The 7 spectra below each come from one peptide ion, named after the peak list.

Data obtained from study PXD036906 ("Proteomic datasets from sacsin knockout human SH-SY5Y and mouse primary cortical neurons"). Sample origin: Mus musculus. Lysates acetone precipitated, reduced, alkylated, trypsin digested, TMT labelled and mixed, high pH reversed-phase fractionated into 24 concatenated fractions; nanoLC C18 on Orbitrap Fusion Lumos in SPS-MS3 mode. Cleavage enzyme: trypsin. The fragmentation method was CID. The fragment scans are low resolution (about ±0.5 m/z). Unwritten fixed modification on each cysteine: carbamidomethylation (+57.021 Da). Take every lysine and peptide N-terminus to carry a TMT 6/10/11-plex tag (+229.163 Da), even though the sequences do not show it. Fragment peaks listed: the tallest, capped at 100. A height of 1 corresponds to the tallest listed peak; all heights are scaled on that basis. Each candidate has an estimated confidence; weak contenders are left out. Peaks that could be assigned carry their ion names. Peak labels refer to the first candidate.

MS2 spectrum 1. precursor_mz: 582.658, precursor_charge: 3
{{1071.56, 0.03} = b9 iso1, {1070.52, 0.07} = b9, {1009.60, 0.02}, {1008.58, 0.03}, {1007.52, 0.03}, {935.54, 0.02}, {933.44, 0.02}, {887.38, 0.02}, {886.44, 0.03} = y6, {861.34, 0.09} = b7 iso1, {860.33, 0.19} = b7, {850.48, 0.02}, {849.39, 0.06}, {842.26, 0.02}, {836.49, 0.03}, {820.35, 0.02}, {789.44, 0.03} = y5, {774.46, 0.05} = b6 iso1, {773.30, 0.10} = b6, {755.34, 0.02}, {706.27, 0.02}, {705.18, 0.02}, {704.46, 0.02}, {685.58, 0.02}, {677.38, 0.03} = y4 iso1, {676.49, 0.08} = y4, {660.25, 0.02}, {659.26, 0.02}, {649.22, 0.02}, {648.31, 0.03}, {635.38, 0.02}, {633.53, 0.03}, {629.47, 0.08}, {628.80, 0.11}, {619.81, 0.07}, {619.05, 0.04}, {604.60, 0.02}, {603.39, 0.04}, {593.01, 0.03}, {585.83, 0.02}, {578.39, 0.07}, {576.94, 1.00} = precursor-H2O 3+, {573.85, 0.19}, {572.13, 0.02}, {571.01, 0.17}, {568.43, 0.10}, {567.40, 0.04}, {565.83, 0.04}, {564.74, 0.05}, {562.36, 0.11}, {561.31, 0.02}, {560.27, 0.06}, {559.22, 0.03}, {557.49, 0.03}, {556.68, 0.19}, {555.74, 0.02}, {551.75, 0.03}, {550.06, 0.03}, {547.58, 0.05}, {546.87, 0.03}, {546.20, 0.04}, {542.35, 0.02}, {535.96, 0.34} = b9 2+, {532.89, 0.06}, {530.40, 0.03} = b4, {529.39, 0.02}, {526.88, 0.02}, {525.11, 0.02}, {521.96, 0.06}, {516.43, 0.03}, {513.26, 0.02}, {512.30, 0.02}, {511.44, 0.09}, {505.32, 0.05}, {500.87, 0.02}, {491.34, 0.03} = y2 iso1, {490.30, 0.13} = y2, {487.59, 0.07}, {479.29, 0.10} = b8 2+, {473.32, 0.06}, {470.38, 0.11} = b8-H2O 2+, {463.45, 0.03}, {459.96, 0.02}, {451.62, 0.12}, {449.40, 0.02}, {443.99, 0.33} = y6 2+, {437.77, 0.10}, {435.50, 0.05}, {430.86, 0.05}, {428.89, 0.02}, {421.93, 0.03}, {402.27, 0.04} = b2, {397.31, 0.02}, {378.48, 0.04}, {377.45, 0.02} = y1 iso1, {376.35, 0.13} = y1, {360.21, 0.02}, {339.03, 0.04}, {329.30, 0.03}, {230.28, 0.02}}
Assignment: DGAGGWSPLVSNK - 99%
Precursor neutral mass: 1744.952 Da
Order taken from the database: D1-G2, A3-G4, G5-W6, V10-S11

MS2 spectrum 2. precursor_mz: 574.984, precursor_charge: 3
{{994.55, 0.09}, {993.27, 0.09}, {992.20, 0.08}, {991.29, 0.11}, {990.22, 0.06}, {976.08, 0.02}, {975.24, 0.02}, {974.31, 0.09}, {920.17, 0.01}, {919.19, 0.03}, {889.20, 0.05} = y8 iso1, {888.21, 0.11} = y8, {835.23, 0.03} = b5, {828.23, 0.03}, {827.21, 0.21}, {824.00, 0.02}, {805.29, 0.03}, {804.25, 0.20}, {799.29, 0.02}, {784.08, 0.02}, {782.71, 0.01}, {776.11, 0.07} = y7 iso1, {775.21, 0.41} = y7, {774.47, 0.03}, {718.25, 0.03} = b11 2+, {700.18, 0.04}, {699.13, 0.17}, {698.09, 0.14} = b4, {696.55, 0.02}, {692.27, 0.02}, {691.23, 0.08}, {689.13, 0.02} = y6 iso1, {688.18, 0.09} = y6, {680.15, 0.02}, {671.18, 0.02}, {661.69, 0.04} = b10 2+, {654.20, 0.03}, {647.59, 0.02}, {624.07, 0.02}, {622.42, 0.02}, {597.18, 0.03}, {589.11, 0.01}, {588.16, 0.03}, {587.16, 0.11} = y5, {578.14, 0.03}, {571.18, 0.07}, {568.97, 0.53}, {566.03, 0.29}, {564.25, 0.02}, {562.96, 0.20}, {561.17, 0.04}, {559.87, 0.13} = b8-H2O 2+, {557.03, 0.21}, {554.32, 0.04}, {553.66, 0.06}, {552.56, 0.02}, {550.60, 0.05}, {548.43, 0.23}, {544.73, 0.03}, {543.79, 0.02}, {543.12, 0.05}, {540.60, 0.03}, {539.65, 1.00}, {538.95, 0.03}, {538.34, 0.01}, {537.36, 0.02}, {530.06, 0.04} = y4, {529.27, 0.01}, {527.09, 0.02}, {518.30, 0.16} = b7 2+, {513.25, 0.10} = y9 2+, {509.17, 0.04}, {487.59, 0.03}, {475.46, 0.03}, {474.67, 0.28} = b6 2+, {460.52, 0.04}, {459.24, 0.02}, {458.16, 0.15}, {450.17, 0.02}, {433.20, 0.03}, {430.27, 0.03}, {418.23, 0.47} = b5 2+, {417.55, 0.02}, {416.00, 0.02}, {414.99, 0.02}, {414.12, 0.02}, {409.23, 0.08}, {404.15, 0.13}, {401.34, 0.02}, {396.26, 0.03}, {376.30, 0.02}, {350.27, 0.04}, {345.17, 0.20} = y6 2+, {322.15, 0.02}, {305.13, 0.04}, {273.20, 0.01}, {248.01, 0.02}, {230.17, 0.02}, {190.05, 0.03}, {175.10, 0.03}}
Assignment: YGFTHLSTGELLR - 99%
Precursor neutral mass: 1721.930 Da
Order taken from the database: Y1-T4, L12-R13

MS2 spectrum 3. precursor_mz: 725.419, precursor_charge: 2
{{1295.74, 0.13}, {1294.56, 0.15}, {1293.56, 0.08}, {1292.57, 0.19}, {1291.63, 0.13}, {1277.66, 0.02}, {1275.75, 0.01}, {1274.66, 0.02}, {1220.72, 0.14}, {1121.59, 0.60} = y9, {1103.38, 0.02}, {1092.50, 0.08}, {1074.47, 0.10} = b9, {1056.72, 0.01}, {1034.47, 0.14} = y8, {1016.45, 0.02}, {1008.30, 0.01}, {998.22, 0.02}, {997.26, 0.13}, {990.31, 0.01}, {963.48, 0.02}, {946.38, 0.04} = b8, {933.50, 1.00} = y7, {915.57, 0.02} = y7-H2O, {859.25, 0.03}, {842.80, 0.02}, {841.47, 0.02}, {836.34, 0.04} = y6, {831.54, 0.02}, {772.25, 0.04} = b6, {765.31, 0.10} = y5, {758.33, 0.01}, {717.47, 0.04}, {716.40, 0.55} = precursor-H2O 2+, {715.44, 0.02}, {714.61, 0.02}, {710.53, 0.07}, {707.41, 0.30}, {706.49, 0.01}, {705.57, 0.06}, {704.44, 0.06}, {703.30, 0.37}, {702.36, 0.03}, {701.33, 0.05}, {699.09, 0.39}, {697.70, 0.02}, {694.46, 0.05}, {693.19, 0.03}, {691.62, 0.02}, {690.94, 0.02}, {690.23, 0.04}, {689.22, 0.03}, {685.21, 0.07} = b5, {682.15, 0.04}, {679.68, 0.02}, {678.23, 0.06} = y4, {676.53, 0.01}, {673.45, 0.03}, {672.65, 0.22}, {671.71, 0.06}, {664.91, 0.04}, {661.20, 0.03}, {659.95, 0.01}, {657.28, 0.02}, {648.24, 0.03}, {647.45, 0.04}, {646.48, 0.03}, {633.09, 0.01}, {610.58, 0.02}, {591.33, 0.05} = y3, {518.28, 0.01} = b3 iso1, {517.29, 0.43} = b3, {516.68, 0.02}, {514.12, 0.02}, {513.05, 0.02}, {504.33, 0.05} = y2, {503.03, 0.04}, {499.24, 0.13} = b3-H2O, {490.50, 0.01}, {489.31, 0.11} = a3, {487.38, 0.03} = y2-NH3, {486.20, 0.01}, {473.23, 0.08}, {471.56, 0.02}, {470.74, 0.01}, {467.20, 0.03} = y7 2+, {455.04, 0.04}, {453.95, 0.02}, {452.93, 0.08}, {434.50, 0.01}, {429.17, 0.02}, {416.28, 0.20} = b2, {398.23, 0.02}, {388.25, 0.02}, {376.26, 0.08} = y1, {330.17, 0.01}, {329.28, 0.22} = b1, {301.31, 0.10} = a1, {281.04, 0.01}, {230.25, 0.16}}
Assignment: VSTPASSSQK - 99%
Precursor neutral mass: 1448.823 Da
Order taken from the database: none

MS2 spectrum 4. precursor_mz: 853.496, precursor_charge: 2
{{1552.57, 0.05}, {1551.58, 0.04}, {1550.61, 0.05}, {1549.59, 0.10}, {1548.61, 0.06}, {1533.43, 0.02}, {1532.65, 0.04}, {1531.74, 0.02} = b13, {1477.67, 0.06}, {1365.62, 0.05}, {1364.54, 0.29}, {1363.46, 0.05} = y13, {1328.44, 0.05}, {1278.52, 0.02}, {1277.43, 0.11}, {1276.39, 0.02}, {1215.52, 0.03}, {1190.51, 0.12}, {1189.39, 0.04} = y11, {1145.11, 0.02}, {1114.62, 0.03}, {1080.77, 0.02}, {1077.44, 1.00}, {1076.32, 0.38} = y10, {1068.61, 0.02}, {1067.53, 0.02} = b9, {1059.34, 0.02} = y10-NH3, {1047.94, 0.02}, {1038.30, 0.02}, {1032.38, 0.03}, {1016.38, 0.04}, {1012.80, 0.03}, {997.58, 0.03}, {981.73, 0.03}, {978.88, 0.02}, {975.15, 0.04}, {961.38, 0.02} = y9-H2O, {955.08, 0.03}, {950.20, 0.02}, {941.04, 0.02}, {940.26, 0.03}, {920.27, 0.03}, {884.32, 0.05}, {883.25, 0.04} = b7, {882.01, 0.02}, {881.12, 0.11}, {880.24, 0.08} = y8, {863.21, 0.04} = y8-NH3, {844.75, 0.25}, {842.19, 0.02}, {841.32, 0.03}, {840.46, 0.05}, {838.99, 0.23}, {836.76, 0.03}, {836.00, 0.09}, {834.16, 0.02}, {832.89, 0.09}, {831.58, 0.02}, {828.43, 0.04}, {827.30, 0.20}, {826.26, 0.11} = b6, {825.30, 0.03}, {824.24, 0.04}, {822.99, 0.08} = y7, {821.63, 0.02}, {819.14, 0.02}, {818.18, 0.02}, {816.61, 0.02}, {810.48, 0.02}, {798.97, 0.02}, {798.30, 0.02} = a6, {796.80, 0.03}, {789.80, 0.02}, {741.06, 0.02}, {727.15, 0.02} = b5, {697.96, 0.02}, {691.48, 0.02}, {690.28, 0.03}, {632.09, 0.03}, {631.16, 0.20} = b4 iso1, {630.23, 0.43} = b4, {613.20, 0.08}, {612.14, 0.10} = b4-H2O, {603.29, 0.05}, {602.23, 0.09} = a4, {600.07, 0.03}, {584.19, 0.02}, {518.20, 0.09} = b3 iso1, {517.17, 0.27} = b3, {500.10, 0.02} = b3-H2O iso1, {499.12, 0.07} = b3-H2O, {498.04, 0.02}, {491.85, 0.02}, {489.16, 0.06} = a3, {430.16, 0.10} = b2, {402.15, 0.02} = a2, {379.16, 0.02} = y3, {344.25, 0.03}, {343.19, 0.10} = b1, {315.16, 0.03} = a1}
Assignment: LSSLPVGPSFLGFR - 99%
Precursor neutral mass: 1704.977 Da
Order taken from the database: P8-S9, F10-L11, G12-F13

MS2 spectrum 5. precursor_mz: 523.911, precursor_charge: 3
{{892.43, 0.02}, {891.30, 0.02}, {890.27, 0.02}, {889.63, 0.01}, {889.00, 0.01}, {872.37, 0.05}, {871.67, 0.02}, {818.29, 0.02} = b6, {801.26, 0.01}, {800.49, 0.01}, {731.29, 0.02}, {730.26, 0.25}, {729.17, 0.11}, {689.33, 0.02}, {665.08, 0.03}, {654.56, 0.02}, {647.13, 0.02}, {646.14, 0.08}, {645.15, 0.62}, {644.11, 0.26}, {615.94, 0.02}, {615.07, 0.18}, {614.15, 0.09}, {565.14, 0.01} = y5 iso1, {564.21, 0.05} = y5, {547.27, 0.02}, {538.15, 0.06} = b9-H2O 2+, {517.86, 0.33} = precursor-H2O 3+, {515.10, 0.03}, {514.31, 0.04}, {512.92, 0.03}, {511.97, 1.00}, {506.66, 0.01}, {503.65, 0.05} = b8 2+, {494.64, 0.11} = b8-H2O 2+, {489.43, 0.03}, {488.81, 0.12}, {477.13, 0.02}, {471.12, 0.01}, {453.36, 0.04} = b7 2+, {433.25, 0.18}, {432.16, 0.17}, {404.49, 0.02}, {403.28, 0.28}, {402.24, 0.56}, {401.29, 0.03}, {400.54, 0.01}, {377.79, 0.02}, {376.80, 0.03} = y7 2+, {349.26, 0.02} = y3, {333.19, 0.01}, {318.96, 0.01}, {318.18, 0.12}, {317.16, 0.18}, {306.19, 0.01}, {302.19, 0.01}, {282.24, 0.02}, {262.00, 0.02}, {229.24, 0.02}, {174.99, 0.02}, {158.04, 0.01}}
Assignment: EDDASASTSQSSR - 90%
Precursor neutral mass: 1568.711 Da
Order taken from the database: E1-A6, S9-Q10, S11-R13

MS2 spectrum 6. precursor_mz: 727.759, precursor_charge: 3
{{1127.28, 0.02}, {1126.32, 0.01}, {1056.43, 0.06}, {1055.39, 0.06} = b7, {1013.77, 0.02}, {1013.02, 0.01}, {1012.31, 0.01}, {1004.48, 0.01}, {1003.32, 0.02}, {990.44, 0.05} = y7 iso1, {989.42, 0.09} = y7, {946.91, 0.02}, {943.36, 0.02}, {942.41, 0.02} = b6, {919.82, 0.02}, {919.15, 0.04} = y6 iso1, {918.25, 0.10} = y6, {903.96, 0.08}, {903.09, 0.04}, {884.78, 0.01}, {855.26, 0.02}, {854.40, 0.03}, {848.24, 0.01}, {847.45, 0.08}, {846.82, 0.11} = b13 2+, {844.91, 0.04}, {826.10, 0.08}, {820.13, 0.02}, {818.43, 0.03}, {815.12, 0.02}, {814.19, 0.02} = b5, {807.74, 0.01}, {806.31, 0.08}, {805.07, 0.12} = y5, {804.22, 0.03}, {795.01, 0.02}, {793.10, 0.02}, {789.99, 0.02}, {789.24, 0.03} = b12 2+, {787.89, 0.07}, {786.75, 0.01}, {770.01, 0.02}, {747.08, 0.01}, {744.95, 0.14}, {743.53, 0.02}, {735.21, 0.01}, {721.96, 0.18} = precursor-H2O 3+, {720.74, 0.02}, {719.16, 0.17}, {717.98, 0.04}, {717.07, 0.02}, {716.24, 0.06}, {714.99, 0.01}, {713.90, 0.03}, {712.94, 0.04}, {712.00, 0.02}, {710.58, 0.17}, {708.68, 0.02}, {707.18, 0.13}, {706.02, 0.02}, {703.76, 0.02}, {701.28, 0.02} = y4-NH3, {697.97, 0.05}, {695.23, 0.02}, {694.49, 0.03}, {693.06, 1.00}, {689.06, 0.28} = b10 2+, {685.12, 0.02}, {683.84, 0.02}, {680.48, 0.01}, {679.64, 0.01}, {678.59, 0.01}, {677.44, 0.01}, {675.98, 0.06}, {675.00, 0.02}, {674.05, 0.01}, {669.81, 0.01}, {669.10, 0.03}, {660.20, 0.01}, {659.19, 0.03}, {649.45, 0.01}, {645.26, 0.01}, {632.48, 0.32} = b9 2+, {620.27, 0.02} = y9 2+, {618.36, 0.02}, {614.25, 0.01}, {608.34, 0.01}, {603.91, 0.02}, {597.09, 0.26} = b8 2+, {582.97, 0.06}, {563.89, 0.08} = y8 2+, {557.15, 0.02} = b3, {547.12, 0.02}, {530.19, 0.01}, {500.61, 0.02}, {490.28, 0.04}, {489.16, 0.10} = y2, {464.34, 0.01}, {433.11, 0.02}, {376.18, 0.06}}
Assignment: TLLQEQLHALSNDIK - 99%
Precursor neutral mass: 2180.255 Da
Order taken from the database: T1-L3, Q4-E5, S11-N12, I14-K15

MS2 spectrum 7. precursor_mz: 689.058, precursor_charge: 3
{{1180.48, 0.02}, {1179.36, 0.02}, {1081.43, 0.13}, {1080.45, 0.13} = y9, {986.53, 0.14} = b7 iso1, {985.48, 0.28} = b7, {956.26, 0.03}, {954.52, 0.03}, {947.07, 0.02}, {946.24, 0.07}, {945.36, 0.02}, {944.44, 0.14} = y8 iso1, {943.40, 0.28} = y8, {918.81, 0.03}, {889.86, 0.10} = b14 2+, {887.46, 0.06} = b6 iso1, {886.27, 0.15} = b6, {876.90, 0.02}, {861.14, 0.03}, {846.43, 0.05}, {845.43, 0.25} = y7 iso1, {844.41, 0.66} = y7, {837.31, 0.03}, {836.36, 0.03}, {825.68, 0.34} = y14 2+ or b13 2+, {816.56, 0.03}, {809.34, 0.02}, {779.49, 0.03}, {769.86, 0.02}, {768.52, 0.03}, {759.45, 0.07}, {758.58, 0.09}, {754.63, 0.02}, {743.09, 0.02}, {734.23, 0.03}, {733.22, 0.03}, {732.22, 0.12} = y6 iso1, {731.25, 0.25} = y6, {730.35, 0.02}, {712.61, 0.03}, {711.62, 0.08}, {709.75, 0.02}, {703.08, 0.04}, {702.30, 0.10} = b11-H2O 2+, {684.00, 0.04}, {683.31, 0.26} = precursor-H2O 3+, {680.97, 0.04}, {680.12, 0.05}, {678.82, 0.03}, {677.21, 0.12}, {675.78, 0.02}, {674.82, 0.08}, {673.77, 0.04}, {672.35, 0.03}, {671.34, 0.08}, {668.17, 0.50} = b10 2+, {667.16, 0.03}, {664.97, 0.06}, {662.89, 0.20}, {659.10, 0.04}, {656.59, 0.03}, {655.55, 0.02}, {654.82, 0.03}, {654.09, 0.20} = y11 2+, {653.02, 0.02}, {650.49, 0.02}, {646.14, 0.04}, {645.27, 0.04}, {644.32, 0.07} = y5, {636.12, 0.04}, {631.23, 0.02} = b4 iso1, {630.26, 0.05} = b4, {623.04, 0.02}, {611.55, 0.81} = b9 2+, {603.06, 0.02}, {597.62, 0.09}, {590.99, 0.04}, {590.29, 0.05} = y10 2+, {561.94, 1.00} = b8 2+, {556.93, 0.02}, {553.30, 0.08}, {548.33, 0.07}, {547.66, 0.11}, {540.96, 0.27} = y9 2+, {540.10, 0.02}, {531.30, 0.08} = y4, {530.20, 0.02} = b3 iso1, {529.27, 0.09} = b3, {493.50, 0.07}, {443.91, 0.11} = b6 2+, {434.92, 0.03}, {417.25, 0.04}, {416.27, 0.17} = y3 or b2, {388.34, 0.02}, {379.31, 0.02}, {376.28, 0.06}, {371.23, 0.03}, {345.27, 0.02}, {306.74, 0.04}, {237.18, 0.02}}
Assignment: DALTQQVHVLSLDQIR - 99%
Precursor neutral mass: 2064.152 Da
Order taken from the database: D1-L3, D13-Q14, I15-R16